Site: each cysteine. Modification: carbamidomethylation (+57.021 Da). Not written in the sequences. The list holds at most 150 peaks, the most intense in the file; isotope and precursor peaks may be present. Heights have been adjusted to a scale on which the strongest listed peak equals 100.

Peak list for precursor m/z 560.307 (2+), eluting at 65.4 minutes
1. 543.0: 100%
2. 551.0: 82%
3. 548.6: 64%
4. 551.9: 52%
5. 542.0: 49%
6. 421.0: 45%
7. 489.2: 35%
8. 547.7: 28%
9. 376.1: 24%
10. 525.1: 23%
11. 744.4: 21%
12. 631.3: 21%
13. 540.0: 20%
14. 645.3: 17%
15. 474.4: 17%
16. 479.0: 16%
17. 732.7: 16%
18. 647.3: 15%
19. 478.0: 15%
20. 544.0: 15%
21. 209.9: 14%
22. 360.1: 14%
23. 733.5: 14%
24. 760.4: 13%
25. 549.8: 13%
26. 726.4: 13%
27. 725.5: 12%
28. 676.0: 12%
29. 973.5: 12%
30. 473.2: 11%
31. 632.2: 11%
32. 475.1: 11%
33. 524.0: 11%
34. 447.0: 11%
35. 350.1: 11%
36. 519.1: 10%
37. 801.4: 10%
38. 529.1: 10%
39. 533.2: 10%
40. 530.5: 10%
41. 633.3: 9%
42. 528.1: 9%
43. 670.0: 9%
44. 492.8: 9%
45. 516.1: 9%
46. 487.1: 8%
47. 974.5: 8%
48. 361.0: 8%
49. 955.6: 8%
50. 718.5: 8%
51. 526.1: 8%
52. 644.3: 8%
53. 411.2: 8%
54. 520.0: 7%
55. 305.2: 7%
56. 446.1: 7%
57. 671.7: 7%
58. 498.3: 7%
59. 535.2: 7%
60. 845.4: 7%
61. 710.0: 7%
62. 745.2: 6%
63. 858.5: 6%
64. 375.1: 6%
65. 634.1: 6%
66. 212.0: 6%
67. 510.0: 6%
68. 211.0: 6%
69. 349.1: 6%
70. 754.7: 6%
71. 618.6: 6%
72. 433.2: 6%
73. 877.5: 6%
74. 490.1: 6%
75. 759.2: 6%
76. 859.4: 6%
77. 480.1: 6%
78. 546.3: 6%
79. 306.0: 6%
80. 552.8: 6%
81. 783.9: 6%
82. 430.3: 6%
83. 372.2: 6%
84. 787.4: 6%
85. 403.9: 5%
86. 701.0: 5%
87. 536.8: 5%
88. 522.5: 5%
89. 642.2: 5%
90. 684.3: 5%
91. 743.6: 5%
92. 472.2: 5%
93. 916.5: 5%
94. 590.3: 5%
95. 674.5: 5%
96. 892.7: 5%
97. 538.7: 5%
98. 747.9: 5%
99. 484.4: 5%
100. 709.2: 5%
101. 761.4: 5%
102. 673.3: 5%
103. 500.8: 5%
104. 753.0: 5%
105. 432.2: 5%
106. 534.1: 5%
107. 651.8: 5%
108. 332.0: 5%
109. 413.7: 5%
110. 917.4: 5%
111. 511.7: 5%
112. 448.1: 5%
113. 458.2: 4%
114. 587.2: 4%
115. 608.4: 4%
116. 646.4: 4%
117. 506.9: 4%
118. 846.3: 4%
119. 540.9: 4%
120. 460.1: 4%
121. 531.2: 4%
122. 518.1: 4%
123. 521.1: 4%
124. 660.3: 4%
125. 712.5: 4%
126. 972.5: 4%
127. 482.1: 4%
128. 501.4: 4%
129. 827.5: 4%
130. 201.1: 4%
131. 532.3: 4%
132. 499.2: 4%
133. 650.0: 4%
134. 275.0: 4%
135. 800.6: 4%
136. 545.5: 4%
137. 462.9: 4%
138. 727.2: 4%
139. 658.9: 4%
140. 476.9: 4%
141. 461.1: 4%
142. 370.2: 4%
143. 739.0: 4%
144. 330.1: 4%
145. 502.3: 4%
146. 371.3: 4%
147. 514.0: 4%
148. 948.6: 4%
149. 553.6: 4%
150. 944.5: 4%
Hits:
- IVM(+15.99)IGTLTGAQ (0.99)
Elemental formula: C48H86N12O16S
Monoisotopic mass: 1118.6005 Da
Matched intensity: 23%
Bond coverage: 7 of 10
Measured neutral mass: 1118.599 Da
Residues the ladder does not order: I1-M3, G9-A10
Interpreted peaks:
m/z 551.0: precursor-H2O++
m/z 489.2: y5
m/z 376.1: y4
m/z 744.4: b7
m/z 631.3: b6
m/z 647.3: y7
m/z 360.1: b3
m/z 760.4: y8
m/z 726.4: b7-H2O
m/z 973.5: b10
m/z 473.2: b4
m/z 632.2: b6 13C
m/z 974.5: b10 13C
m/z 955.6: b10-H2O
m/z 845.4: b8
m/z 745.2: b7 13C
m/z 490.1: y5 13C
m/z 472.2: y5-NH3
m/z 590.3: y6
m/z 761.4: y8 13C
m/z 846.3: b8 13C
m/z 201.1: y2-NH3
m/z 275.0: y3
m/z 727.2: b7-H2O 13C

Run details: Protease used: trypsin. MS2 fragmentation method: CID. Low-resolution MS/MS; allow 0.5 m/z on fragment masses.